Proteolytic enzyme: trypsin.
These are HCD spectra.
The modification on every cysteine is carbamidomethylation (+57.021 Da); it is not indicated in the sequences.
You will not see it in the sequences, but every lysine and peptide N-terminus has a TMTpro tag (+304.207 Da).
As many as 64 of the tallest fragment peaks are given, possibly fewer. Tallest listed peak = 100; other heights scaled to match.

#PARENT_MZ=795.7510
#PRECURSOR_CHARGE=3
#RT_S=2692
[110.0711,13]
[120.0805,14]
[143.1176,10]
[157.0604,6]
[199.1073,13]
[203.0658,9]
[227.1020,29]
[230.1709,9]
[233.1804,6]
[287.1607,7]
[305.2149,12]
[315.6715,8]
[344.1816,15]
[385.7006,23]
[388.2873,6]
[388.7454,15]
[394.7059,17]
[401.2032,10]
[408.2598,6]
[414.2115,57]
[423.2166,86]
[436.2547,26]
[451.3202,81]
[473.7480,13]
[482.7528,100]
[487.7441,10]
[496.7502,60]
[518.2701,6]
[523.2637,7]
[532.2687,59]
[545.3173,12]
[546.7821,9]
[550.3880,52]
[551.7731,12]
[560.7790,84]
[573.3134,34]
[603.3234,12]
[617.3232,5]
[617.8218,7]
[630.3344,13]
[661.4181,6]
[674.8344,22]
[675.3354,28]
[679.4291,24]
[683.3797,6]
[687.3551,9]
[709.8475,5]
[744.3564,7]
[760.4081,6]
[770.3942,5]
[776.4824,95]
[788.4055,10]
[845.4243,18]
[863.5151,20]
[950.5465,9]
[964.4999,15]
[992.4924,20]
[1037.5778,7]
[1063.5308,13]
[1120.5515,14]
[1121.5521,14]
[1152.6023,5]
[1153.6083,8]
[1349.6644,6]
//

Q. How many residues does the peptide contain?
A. Residue count: 18.

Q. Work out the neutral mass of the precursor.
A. 2384.231 Da, i.e. (m/z − 1.00728) × 3.

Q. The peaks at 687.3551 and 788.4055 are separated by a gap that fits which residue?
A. The residue matching the gap of 101.0504 is threonine (T), residue mass 101.0477.

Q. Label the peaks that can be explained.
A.
451.3202,y(1)
550.3880,y(2)
679.4291,y(3)
776.4824,y(4)
388.7454,y(4)^2
863.5151,y(5)
950.5465,y(6)
1037.5778,y(7)
1152.6023,y(8)
436.2547,b(1)
573.3134,b(2)
287.1607,b(2)^2
630.3344,b(3)
315.6715,b(3)^2
687.3551,b(4)
344.1816,b(4)^2
788.4055,b(5)
394.7059,b(5)^2
845.4243,b(6)
423.2166,b(6)^2
992.4924,b(7)
496.7502,b(7)^2
1063.5308,b(8)
532.2687,b(8)^2
1120.5515,b(9)
560.7790,b(9)^2
617.3232,b(10)^2
674.8344,b(11)^2
661.4181,y(3)-18
770.3942,b(5)-18
385.7006,b(5)-18^2
414.2115,b(6)-18^2
487.7441,b(7)-18^2
523.2637,b(8)-18^2
551.7731,b(9)-18^2
408.2598,a(1)
545.3173,a(2)
760.4081,a(5)
964.4999,a(7)
199.1073,int. PE-28
203.0658,int. DS
227.1020,int. PE
110.0711,imm. H
120.0805,imm. F
305.2149,cleaved tag
617.8218,b(10)^2 13C
675.3354,b(11)^2 13C
1121.5521,b(9) 13C

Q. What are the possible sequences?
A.
* MHGGTGFAGIDSSSPEVK | 99%

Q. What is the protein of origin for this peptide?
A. Poly(rC)-binding protein 1 (PCBP1, Q15365), residues 251 to 268.